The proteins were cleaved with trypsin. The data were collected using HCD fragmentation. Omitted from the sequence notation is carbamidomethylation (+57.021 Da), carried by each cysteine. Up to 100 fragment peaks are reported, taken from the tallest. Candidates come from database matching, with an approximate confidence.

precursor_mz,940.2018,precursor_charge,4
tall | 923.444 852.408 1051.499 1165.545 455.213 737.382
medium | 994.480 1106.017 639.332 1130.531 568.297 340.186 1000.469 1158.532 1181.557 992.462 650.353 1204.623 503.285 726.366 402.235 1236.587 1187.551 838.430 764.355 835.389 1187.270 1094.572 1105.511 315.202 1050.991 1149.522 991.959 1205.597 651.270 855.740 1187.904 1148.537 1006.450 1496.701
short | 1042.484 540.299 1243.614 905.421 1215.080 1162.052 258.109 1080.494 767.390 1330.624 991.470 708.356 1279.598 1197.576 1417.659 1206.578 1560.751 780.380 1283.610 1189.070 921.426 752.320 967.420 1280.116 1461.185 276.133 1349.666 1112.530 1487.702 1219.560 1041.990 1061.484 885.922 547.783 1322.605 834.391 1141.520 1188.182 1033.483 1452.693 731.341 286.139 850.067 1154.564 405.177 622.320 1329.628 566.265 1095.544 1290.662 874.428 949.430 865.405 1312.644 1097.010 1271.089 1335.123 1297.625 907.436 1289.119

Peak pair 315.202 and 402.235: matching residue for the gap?
Gap of 87.033 observed, consistent with residue mass 87.032 for serine (S).

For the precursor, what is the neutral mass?
M = (m/z − 1.00728) × 4 = 3756.778 Da.

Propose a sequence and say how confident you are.
* AQPLEDLASFQELSQTPGHTEELANGAADSFTSAPK (99%)

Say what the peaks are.
315.202 y3; 402.235 y4; 503.285 y5; 650.353 y6; 737.382 y7; 852.408 y8; 923.444 y9; 994.480 y10; 1051.499 y11; 1165.545 y12; 1236.587 y13; 1349.666 y14; 1000.469 y20²⁺; 1050.991 y21²⁺; 1158.532 y23²⁺; 1215.080 y24²⁺; 1279.598 y25²⁺; 767.390 b7; 838.430 b8; 1329.628 b12; 834.391 y8-H2O; 835.389 y8-NH3; 1033.483 y11-H2O; 1219.560 y13-NH3; 731.341 y15-NH3²⁺; 991.470 y20-H2O²⁺; 991.959 y20-NH3²⁺; 1041.990 y21-H2O²⁺; 1042.484 y21-NH3²⁺; 1106.017 y22-H2O²⁺; 1149.522 y23-H2O²⁺; 1206.578 y24-NH3²⁺; 1271.089 y25-NH3²⁺; 1335.123 y26-NH3²⁺; 258.109 internal QE; 276.133 internal FQ; 340.186 internal PLE; 405.177 internal FQE; 455.213 internal PLED; 568.297 internal PLEDL; 639.332 internal PLEDLA; 651.270 internal PGHTEE; 992.462 y20-NH3²⁺+i